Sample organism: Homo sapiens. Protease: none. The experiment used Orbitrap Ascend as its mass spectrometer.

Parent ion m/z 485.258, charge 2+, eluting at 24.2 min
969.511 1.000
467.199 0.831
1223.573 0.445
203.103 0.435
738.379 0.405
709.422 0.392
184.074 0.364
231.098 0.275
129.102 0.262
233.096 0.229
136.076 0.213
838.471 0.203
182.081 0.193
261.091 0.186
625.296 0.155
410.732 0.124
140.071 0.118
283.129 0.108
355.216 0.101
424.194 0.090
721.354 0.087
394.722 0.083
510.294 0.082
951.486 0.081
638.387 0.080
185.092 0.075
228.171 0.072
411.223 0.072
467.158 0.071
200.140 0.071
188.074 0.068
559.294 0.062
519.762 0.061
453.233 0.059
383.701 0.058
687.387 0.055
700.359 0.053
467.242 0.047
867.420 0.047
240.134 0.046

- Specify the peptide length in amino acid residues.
  8 residues.

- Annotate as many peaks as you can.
  y1 182.081, y2 283.129, y3 411.223, y4 510.294, y5 638.387, y6 709.422, y6(2+) 355.216, y7 838.471, b2 261.091, b5 559.294, b6 687.387, b7(2+) 394.722, y7-H2O(2+) 410.732, a2 233.096, precursor 969.511, immonium Y 136.076

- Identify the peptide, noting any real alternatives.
  MEAKVKTY
Confidence: 99%
Alternative assignments: none in contention

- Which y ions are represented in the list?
  y1, y2, y3, y4, y5, y6 and y7.

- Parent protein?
  Intermembrane lipid transfer protein VPS13C (VPS13C, Q709C8), residues 1459 to 1466.